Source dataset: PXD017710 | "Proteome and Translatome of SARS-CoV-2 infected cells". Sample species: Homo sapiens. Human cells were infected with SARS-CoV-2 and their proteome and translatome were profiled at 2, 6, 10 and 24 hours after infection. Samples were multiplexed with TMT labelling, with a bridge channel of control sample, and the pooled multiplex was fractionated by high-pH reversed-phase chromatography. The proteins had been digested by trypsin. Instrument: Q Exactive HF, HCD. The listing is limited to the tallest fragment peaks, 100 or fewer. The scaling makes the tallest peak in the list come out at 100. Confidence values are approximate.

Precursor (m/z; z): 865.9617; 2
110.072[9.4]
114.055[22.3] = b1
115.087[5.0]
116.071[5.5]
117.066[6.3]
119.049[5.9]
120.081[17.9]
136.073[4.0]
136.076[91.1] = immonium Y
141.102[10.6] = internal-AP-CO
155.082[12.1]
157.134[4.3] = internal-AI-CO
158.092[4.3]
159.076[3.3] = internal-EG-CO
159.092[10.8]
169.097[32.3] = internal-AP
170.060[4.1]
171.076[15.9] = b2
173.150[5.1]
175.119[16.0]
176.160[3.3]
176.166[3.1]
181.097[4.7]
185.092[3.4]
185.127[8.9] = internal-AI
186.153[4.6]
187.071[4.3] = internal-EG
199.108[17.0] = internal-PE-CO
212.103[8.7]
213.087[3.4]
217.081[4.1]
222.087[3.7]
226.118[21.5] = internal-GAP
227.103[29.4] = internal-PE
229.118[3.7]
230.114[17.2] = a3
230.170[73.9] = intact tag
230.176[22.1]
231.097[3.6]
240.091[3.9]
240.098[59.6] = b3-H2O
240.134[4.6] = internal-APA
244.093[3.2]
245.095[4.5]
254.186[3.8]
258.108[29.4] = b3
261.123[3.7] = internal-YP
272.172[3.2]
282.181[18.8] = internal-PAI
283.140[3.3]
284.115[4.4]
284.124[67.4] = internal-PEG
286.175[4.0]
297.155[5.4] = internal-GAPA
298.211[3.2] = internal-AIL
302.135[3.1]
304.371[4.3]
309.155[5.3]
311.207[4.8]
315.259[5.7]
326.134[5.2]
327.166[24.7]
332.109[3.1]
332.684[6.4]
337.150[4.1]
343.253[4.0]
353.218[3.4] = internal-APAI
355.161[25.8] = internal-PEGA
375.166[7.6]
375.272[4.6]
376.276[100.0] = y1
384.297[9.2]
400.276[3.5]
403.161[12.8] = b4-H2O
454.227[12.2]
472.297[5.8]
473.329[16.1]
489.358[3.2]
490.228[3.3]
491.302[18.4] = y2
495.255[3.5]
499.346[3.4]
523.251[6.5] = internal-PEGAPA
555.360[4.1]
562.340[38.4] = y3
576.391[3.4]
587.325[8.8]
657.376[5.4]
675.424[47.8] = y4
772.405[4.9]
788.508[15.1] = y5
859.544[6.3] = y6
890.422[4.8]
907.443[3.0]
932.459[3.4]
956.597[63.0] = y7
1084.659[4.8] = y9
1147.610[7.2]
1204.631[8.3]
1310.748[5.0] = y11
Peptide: [Acetyl]-AGSYPEGAPAILADK[TMT6plex]
Conf.: 99%
Chemical formula: C75[13C]4H124N17[15N]O25 | Theoretical neutral mass: 1729.9090 Da | Precursor error: -0.1 ppm | Explained intensity: 69% | Cleavages seen: 12 of 14 | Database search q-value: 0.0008 | Protein match: tRNA N(3)-cytidine methyltransferase METTL2B (METTL2B, Q6P1Q9) | Protein's organism: Homo sapiens | Residues whose order the peaks leave open: P5-E6, G7-A8